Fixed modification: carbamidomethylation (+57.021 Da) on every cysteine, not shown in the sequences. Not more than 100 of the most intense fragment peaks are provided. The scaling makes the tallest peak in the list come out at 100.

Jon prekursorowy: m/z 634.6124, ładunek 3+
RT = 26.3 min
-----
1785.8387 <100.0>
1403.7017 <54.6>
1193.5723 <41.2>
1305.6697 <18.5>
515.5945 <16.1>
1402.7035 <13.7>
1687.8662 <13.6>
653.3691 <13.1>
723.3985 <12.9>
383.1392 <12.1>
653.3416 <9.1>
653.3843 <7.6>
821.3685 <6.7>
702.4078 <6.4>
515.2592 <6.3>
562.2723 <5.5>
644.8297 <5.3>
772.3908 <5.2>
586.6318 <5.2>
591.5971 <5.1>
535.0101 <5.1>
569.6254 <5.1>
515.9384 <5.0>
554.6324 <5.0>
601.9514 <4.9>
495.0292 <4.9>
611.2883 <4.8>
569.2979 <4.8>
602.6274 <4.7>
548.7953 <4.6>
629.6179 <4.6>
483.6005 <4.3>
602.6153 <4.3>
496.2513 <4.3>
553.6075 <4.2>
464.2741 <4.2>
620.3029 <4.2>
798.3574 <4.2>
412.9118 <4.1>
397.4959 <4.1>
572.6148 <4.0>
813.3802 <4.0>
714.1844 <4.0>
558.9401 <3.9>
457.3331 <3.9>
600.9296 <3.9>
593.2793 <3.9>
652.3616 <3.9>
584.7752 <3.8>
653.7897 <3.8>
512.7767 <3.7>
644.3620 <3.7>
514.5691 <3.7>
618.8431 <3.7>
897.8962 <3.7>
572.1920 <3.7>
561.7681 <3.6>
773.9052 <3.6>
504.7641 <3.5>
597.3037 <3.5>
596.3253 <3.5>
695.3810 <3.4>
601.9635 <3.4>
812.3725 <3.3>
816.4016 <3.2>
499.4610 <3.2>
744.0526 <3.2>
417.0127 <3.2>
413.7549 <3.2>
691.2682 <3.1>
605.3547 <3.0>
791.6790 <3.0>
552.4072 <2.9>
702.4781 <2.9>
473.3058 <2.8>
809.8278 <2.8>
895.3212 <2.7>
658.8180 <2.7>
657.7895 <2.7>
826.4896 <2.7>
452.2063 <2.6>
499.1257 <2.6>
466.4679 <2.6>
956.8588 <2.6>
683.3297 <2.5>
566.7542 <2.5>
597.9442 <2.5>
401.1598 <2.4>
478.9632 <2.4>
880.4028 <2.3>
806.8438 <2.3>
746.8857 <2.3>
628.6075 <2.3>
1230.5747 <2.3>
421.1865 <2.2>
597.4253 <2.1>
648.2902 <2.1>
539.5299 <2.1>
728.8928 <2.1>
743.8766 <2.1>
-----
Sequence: EMGT(+79.97)PLADT(+79.97)PTRPVTR, 0.90
Formula: C73H126N22O31P2S
Theoretical neutral mass: 1900.8155 Da
Intensity explained: 26%
Backbone bonds with an ion: 7 of 15
Source protein: Dihydropyrimidinase-related protein 5 (DPYSL5, Q9BPU6)
Protein's organism: Homo sapiens
Interpreted peaks:
1403.70  y12
1193.57  y10
653.37  y12-H3PO4++
821.37  y14++
644.83  y11-H2O++
772.39  y14-H3PO4++
591.60  y15+++
601.95  p-H3PO4+++
611.29  b6-H3PO4
512.78  y9-H3PO4++
561.77  y9++
812.37  y14-H2O++
413.75  y7++
895.32  b8
826.49  y7
499.13  b4
628.61  p-H2O+++
743.88  y13-H3PO4++

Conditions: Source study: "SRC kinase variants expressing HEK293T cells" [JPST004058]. Sample origin: Homo sapiens. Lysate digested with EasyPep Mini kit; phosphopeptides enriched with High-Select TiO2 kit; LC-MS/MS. The sample: strain: HEK293T; material: cell lysate; extract: TiO2 phosphopeptide enrichment; genotype: GFP only (control). The digestion used trypsin.